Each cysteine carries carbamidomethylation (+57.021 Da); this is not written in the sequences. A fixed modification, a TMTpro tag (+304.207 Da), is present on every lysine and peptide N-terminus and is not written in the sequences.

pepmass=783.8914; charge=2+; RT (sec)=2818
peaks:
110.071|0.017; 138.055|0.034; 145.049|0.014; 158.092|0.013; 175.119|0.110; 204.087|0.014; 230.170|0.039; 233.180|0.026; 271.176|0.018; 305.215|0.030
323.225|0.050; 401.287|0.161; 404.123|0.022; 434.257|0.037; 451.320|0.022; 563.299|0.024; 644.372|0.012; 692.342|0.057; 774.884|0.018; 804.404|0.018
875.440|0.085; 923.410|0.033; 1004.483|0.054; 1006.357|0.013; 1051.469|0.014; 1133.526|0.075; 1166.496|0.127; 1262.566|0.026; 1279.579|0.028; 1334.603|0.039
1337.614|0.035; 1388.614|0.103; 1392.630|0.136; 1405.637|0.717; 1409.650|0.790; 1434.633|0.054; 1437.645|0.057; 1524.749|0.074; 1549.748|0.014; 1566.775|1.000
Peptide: EEEACQDLLR
Match confidence: 0.99
Chemical formula: C58[13C]7H108N16[15N]2O24S; Calculated mass: 1565.7680 Da; Mass error: +0.1 ppm; Bonds covered: 9 of 9; Protein match: HECT domain E3 ubiquitin protein ligase 4 (Hectd4, A0A8I5ZZM0); Organism: Rattus norvegicus; Measured neutral mass: 1565.768 Da; Order taken from the database: none
Ions assigned: 158.092 = y1-NH3; 175.119 = y1; 271.176 = y2-NH3; 305.215 = whole tag; 401.287 = y3; 404.123 = int(CQD); 434.257 = b1; 563.299 = b2; 644.372 = y5; 692.342 = b3; 774.884 = precursor-H2O^2; 804.404 = y6; 875.440 = y7; 923.410 = b5; 1004.483 = y8; 1051.469 = b6; 1133.526 = y9; 1166.496 = b7; 1279.579 = b8; 1566.775 = precursor

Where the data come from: Sample source (organism): Rattus norvegicus. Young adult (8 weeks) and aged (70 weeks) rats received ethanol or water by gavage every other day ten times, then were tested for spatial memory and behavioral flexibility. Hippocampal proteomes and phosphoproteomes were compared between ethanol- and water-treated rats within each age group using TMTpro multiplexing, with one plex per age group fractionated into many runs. Recorded for this sample: material: hippocampus; time: aged (70 weeks old at start); tmt mix: ethanol gavage and water gavage rats; fraction: 2. Digestion protease: trypsin. The peptides were measured on Q Exactive HF.